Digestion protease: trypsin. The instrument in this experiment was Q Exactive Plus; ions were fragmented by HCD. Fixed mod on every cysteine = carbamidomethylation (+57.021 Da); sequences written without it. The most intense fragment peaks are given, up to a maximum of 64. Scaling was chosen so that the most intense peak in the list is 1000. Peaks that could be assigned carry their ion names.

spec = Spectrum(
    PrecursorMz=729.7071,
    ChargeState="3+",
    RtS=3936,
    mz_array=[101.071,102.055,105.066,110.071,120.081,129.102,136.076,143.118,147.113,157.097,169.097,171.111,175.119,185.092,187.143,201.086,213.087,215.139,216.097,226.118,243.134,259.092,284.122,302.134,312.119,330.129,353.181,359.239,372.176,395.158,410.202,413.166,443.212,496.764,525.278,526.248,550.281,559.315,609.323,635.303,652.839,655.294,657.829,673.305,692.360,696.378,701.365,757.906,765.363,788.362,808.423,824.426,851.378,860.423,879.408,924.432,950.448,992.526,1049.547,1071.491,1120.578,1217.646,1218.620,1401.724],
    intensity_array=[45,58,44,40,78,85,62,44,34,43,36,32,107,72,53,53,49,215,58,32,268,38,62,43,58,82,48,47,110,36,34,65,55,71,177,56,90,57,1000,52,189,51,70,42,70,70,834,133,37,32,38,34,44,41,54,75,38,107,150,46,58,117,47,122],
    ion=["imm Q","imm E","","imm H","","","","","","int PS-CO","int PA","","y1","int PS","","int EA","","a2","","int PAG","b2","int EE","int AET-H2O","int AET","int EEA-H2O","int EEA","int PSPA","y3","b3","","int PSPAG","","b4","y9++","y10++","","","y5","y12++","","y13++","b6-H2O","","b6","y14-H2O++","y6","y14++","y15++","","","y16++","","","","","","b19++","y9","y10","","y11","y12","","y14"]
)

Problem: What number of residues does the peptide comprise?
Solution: The peptide has 21 residues.

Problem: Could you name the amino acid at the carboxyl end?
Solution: It is arginine (R).

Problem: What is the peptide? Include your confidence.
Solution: LEEAETLPSPAGPAQHAEALR - 0.99

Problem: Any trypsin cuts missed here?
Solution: None were missed.

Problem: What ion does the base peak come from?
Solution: m/z 609.323 = y12++; the last 12 residues (PAGPAQHAEALR), charge 2+.

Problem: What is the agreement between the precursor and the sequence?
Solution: The calculated value is m/z 729.7062, and the resulting error is +1.2 ppm.

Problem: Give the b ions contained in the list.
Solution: b2, b3, b4, b6 and b19.